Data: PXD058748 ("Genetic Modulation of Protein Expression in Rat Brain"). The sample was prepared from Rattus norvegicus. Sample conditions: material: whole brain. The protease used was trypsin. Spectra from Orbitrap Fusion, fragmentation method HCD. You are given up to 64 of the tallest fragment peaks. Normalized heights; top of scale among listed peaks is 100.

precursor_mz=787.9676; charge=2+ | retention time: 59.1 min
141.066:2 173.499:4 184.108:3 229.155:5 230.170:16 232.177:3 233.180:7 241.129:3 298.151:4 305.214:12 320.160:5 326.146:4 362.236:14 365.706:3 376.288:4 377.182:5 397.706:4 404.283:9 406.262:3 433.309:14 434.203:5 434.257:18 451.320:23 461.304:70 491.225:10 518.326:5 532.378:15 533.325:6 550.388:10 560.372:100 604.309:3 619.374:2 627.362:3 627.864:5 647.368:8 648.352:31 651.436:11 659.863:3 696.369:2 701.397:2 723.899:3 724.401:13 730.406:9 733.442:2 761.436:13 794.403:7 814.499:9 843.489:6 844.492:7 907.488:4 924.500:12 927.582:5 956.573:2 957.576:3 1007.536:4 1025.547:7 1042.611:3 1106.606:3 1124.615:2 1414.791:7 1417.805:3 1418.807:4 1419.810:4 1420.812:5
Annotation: 305.214 cleaved tag | 406.262 a1 | 433.309 y1-18 | 434.257 b1 | 451.320 y1 | 532.378 y2-18 | 533.325 b2 | 550.388 y2 | 648.352 b3 | 651.436 y3 | 733.442 a4 | 761.436 b4 | 814.499 y4 | 924.500 b5 | 927.582 y5 | 1007.536 b6-18 | 1025.547 b6 | 1042.611 y6 | 1106.606 b7-18 | 1124.615 b7
Candidate peptides:
1) (tmtpro)-EVDIYTVK(tmtpro), very strong, 99%
PTMs: a TMTpro tag on the N-terminus and a TMTpro tag on K8
Theoretical neutral mass: 1573.9213 Da
Intensity explained: 34%
Bond coverage: 7 of 7
Order taken from the database: none